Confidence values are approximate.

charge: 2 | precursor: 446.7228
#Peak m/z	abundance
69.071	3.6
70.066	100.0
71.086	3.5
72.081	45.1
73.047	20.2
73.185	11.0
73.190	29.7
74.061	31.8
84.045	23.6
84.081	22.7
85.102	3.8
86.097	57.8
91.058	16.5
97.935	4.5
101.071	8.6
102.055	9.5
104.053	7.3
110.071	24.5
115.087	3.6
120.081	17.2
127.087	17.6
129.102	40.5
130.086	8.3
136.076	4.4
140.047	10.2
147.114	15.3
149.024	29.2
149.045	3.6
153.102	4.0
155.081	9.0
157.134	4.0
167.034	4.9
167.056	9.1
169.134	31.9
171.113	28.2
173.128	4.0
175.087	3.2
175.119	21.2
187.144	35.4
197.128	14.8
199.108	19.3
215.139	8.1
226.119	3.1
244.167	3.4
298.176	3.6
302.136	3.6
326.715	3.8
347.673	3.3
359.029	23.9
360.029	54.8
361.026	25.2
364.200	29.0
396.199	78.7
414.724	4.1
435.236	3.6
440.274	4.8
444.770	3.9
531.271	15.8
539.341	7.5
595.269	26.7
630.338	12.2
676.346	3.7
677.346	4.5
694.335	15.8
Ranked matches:
1. TPVC(cam)M(ox)LR | 99%
Chemical formula: C36H65N11O11S2 | Theoretical neutral mass: 891.4306 Da | Error: +0.5 ppm | Bond coverage: 5 of 6 | Measured neutral mass: 891.431 Da | Order not shown by the fragments: M5-L6
Labelled peaks:
70.07 → P immonium
396.20 → y6++
86.10 → L/I immonium
72.08 → V immonium
169.13 → internal PV-CO
74.06 → a1+
364.20 → y6-CH4SO++
171.11 → a2+
595.27 → y4+
175.12 → y1+
199.11 → b2+
531.27 → y4-CH4SO+
694.34 → y5+
197.13 → internal PV
630.34 → y5-CH4SO+
104.05 → M immonium
414.72 → parent-CH4SO++
298.18 → b3+
435.24 → y3+
347.67 → y5++

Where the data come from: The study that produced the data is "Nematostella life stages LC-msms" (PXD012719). Sample species: Nematostella vectensis. Peptides were produced with trypsin as the protease. Acquired on Q Exactive with HCD.